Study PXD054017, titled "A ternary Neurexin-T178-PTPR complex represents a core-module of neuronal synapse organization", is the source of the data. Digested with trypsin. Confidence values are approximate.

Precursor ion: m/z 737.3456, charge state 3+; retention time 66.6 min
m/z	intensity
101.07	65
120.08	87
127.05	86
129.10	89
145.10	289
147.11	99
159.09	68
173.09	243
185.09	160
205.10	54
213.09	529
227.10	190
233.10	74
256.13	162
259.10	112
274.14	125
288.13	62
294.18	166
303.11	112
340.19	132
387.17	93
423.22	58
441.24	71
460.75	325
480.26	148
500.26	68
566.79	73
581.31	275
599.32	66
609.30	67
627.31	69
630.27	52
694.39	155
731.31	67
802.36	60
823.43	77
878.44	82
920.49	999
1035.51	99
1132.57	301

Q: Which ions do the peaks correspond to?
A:
| m/z | ion |
|---|---|
| 920.49 | y7 |
| 213.09 | PD internal |
| 460.75 | y7²⁺ |
| 1132.57 | y9 |
| 145.10 | a2 |
| 581.31 | y4 |
| 173.09 | b2 |
| 227.10 | PE internal |
| 294.18 | y2 |
| 256.13 | b3-H2O |
| 185.09 | PD-CO internal |
| 694.39 | y5 |
| 480.26 | y3 |
| 340.19 | PEI internal |
| 274.14 | b3 |
| 259.10 | SGN internal |
| 303.11 | C(cam)AA internal |
| 147.11 | y1 |
| 1035.51 | y8 |
| 387.17 | b4-H2O |
| 129.10 | y1-H2O |
| 120.08 | imm F |
| 823.43 | y6 |
| 233.10 | TM internal |
| 566.79 | y9²⁺ |
| 627.31 | PEITW internal |
| 159.09 | imm W |
| 500.26 | b5-H2O |
| 288.13 | TW internal |
| 802.36 | b8-H2O |
| 205.10 | TM-CO internal |

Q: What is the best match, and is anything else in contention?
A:
#1 TATMLC(cam)AASGNPDPEITWFK	0.99

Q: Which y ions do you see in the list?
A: y1, y2, y3, y4, y5, y6, y7, y8 and y9.

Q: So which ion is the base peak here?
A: m/z 920.49, ion y7, the last 7 residues (PEITWFK), charge 1+.

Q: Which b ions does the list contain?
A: b2 and b3.

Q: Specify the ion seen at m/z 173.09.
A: The peak at m/z 173.09 is assigned to b2, which represents the first 2 residues (TA), charge 1+.